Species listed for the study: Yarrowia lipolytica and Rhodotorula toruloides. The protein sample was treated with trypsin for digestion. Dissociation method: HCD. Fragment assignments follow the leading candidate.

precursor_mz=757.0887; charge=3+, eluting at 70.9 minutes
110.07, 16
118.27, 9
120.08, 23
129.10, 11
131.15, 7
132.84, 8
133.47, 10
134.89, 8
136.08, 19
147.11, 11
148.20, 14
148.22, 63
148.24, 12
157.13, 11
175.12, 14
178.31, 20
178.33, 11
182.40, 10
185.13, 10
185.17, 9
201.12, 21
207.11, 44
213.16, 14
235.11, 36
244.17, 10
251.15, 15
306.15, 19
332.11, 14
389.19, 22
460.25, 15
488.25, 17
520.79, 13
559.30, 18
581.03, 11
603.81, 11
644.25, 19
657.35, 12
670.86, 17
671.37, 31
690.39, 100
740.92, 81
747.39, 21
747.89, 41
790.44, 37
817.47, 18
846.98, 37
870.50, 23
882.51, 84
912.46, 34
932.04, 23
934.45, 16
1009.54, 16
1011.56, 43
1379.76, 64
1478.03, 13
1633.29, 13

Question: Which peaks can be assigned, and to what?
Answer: 147.11 y1, 817.47 y8, 1011.56 y10, 1379.76 y14, 740.92 y15 2+, 790.44 y16 2+, 846.98 y17 2+, 882.51 y18 2+, 932.04 y19 2+, 235.11 b2, 306.15 b3, 690.39 b7, 129.10 y1-H2O, 389.19 b4-H2O, 488.25 b5-H2O, 207.11 a2, 157.13 internal-AL-CO, 185.13 internal-AL, 185.17 internal-LV-CO, 201.12 internal-TV, 213.16 internal-LV, 110.07 imm H, 120.08 imm F

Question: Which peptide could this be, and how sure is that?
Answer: SFATVALVTPATVGHGTVTALQK, probability 0.99

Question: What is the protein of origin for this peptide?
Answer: glycogenin glucosyltransferase (RHTO0S_28e01090g, A0A061BI18, Rhodotorula toruloides), residues 45 to 67; number of other genes with the same peptide: 1.